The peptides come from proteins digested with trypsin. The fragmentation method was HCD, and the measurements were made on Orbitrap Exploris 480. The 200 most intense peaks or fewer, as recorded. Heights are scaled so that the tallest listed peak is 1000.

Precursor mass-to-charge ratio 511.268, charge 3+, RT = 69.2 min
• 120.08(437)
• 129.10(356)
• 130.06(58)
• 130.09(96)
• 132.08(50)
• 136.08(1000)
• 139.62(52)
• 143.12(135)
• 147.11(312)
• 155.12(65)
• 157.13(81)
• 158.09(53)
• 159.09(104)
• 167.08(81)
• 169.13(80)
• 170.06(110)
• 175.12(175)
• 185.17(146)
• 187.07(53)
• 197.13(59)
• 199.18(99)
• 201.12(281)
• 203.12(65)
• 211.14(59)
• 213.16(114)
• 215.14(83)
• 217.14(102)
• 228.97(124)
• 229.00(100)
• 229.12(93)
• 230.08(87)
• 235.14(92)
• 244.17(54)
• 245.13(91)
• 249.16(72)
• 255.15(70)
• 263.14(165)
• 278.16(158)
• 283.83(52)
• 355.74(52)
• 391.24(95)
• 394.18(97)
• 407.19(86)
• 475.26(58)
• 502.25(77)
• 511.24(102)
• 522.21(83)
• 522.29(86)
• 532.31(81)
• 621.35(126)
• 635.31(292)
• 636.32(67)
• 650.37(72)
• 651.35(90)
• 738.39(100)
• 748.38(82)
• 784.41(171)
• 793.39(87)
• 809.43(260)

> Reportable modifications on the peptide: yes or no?
Nope.

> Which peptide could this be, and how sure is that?
KYDDLIYVMLMK
Confidence: firm, 99%

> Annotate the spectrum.
129.10 is y1-H2O, 130.09 is y1-NH3, 136.08 is imm. Y, 147.11 is y1, 278.16 is y2, 391.24 is y3, 394.18 is int(YVM), 407.19 is b3, 621.35 is y5, 635.31 is b5, 784.41 is y6